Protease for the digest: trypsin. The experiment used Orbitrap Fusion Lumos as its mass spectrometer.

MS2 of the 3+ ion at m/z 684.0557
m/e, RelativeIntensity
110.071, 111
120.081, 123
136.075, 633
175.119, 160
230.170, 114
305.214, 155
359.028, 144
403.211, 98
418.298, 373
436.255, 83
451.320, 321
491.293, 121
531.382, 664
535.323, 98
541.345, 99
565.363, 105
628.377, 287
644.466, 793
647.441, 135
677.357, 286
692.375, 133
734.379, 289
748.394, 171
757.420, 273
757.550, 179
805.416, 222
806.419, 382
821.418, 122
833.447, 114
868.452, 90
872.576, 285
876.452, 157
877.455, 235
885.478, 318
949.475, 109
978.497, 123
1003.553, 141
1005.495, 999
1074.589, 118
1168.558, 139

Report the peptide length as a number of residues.
Its length is 15 residues.

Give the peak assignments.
{"y1": 175.119, "y6": 692.375, "y7": 821.418, "y8": 949.475, "b1": 418.298, "b2": 531.382, "b3": 644.466, "b4": 757.550, "b5": 872.576, "y5-CH4SO": 541.345, "y6-CH4SO": 628.377, "y7-CH4SO": 757.420, "y8-CH4SO": 885.478, "intact tag": 305.214}

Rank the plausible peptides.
{"(tmtpro)-LLLLDTQQESGM(ox)LLR": "high"}

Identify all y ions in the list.
y1, y6, y7 and y8.

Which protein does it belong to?
Pre-rRNA-processing protein TSR1 homolog (Tsr1, Q5SWD9), residues 220 to 234.

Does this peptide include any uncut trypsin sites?
None present.